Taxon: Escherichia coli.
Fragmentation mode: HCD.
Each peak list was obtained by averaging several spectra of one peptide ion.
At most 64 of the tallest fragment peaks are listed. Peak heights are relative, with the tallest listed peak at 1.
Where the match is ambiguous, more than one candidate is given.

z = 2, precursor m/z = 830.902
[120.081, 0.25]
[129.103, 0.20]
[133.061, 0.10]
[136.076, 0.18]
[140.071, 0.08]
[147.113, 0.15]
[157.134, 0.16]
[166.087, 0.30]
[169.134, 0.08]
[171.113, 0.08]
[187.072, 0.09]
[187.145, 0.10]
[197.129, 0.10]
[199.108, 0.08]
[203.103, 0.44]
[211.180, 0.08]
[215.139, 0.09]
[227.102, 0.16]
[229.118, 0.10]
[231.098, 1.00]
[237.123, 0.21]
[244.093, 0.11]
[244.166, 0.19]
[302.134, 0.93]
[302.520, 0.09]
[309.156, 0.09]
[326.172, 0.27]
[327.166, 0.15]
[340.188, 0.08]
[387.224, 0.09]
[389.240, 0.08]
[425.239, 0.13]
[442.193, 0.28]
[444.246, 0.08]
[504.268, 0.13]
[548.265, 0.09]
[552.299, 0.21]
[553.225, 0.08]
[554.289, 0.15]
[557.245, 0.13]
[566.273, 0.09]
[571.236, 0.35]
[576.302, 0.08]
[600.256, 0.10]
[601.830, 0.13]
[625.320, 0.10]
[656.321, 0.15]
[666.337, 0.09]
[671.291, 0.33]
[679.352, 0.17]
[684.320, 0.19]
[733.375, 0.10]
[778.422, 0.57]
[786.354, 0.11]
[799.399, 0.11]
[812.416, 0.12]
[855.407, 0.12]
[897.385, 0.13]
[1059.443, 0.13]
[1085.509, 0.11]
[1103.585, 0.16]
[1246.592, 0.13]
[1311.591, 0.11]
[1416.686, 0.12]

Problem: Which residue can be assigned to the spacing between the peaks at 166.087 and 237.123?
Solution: gap=71.036; residue=alanine (A); residue mass=71.037

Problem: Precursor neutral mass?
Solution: 1659.789 Da [(m/z − 1.00728) × 2].

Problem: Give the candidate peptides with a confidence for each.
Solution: TEAINANYHAPEIAF (99%)

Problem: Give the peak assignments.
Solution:
120.081 imm. F
136.076 imm. Y
166.087 y1
203.103 a2
231.098 b2
237.123 y2
302.134 b3
340.188 int PEI
576.302 y5
1085.509 b10
1246.592 y11
1311.591 b12

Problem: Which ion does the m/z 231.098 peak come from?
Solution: m/z 231.098 represents b2, namely the first 2 residues (TE), charge 1+.

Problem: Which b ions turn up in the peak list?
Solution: b2, b3, b10 and b12.

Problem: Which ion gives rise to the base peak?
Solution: Ion b2 is the peak at m/z 231.098: the first 2 residues (TE), charge 1+.